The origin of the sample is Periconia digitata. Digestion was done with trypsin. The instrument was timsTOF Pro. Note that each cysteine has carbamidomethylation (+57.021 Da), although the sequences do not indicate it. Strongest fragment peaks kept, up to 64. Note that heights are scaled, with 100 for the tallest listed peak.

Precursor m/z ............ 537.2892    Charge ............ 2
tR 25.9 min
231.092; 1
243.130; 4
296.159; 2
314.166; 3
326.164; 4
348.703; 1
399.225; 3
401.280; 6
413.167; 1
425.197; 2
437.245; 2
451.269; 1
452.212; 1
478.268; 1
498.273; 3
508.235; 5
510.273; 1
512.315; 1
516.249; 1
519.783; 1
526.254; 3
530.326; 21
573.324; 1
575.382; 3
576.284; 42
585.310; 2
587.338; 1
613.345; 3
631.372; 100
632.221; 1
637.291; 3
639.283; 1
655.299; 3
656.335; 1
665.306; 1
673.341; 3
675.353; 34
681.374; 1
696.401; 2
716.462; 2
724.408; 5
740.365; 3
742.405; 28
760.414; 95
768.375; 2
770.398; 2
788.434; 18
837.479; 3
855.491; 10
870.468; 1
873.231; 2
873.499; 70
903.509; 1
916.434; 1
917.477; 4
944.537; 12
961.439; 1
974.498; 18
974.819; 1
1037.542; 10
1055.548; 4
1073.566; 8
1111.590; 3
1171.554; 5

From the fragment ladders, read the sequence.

The neutral mass calculated from the precursor m/z 537.2892 and charge 2+ is 1072.564 Da.

y-ion series, C-terminus onward, starting at 19.018 (water plus a proton):
y? 401.280: +382.262 = a gap of unknown composition
y? 530.326: +129.046 = E
y? 631.372: +101.046 = T
y? 760.414: +129.042 = E
y? 873.499: +113.085 = L/I
y? 944.537: +71.038 = A
MH+ minus the last y ion: 129.03 = E

So far the sequence reads EALETE{382.262}, with masses in place of the unread parts. L = Leu or Ile.

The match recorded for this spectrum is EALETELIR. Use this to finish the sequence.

The gap of 382.262 is LIR, calculated 382.269.
The peptide's calculated mass is 1072.576 Da.

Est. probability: 99%
Identified fragments: y3 at 401.28, y4 at 530.33, y5 at 631.37, y6 at 760.41, y7 at 873.50, y8 at 944.54, b3 at 314.17, y4-H2O at 512.32, y6-H2O at 742.41, y7-H2O at 855.49, b3-H2O at 296.16, b4-H2O at 425.20, b5-H2O at 526.25, b7-H2O at 768.38, int LE at 243.13